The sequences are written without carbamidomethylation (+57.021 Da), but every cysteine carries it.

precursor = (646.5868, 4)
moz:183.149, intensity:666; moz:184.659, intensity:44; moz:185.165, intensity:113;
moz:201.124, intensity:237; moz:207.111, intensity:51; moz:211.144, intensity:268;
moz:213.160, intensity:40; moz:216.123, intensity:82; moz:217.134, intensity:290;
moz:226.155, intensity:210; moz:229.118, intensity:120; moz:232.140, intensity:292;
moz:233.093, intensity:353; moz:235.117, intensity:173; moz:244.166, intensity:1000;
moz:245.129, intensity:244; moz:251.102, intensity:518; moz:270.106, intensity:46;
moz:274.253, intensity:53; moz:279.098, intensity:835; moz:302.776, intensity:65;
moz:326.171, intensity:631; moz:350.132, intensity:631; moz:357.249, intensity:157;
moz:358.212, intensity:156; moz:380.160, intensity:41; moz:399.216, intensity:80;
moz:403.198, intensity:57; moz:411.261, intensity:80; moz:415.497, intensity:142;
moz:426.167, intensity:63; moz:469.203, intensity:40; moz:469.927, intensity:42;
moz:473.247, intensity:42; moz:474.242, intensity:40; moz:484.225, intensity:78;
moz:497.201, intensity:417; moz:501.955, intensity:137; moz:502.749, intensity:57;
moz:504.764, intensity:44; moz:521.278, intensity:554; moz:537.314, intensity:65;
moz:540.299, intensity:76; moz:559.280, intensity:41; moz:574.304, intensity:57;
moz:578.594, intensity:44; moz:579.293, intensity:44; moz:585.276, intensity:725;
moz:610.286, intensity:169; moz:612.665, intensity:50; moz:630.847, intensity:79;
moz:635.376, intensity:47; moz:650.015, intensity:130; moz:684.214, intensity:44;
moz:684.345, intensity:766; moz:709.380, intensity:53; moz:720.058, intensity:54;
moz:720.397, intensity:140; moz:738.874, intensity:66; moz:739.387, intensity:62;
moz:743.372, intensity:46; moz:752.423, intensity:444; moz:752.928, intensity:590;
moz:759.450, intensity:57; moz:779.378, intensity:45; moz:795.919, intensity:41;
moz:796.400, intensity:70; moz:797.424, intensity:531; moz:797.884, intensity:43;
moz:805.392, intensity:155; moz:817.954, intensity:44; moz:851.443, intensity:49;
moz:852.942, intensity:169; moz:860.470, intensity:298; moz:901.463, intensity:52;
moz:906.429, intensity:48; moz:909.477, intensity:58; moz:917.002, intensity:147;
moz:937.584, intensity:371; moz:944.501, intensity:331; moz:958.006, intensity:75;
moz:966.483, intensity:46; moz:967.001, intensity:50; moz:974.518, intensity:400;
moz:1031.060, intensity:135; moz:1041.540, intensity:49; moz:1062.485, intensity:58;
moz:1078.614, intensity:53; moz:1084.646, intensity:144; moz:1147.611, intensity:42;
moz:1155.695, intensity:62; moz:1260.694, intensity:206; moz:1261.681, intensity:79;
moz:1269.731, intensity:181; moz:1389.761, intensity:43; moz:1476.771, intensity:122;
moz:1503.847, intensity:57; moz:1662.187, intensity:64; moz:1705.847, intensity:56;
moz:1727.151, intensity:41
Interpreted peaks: {"226.155": "y2-H2O", "244.166": "y2", "251.102": "a2", "279.098": "b2", "326.171": "int PLD", "357.249": "y3", "358.212": "int FPL", "426.167": "b3", "501.955": "y13 3+", "540.299": "y19 4+", "635.376": "y11 2+", "650.015": "y17 3+", "720.058": "y19 3+", "752.423": "y13 2+", "752.928": "y13 2+ isotope", "860.470": "y15 2+", "917.002": "y16 2+", "937.584": "y8", "974.518": "y17 2+", "1031.060": "y18 2+", "1062.485": "b9-H2O", "1084.646": "y9", "1155.695": "y10", "1269.731": "y11", "1389.761": "y12-NH3", "1503.847": "y13"}
Peptide matches:
1) YDFPLDISEPHNAFPDRLVLPK - confident, 99%
Precursor mass error: +0.5 ppm
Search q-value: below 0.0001
Species: Drosophila melanogaster
Precursor neutral mass: 2582.318 Da
Order not fixed by the main ion series: Y1-D2, S8-E9, P10-H11, P15-V19, P21-K22

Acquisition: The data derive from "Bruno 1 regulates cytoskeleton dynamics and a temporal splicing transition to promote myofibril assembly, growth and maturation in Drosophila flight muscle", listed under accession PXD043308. The sample is from Drosophila melanogaster. Recorded for this sample: material: flight muscle. Enzyme: trypsin. Instrument: Q Exactive HF, HCD.